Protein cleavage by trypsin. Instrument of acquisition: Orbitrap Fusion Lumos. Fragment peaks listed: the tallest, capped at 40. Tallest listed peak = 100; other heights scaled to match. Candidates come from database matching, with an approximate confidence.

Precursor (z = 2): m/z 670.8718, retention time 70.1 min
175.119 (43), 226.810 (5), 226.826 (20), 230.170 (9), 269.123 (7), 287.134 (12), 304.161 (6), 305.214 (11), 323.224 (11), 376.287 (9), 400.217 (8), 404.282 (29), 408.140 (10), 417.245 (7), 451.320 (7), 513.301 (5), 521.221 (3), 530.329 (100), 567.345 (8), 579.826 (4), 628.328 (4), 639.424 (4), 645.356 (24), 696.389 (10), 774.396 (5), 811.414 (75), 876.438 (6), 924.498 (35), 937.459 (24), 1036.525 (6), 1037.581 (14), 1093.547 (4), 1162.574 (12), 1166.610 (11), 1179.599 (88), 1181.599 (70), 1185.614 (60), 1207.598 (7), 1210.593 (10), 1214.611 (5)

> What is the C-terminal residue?
Arginine (R)

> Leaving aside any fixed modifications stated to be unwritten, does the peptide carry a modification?
Yes, as follows: a TMTpro tag on the N-terminus.

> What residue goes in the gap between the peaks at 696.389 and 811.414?
The residue mass of aspartate (D) is 115.027, which matches the gap of 115.025.

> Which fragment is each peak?
y_1 +R (175.119), y_2 +E (304.161), y_3 +L (417.245), y_4 +L (530.329), y_5 +D (645.356), y_6 +E (774.396), y_7 +Y (937.459), b_1 +(+304.21)-V (404.282), b_2 +Y (567.345), b_3 +E (696.389), b_4 +D (811.414), b_5 +L (924.498), b_6 +L (1037.581), y_2-NH3 (287.134), y_3-NH3 (400.217), y_4-NH3 (513.301), y_5-NH3 (628.328), a_1 (376.287), int YED (408.140), int YEDL (521.221), whole tag (305.214)

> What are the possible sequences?
(+304.21)-VYEDLLER, near certain

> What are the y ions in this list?
y1, y2, y3, y4, y5, y6 and y7.